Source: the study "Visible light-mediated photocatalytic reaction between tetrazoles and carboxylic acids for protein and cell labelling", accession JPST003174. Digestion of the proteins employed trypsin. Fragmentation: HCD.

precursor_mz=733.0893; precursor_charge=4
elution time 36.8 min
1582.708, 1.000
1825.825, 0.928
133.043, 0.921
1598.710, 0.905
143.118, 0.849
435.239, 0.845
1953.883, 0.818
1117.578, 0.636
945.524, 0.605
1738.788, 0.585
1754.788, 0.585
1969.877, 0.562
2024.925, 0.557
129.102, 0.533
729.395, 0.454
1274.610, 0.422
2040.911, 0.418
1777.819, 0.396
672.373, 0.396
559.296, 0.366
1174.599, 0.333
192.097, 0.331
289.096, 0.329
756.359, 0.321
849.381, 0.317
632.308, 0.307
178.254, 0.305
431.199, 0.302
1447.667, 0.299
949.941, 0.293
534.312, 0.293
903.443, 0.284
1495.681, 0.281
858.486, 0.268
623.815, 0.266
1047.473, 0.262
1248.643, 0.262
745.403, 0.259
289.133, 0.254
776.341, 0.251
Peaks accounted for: y3 +C(cam)KK = 435.239, y4 +V = 534.312, y8 = 858.486, y9 +S = 945.524, y11 +GD = 1117.578, y11^2 = 559.296, y14 +SC(cam)M = 1495.681, y15 +S = 1582.708, y17 +GV = 1738.788, y18 +S = 1825.825, y20 +GA = 1953.883, y21 +A = 2024.925, b5 = 632.308, b6 +I = 745.403, y1-18 = 129.102, a1 = 143.118, int(C(cam)AG) = 289.096, int(C(cam)K) = 289.133, imm C(cam) = 133.043
Putative IDs:
- (cam)-IKDAM(ox)IC(cam)AGASGVSSC(cam)MGDSGGPLVC(cam)KK	long shot, 20%
- IK(cam)DAM(ox)IC(cam)AGASGVSSC(cam)MGDSGGPLVC(cam)KK	long shot, 15%
- IKD(cam)AM(ox)IC(cam)AGASGVSSC(cam)MGDSGGPLVC(cam)KK	long shot, 5%
Localization is not certain.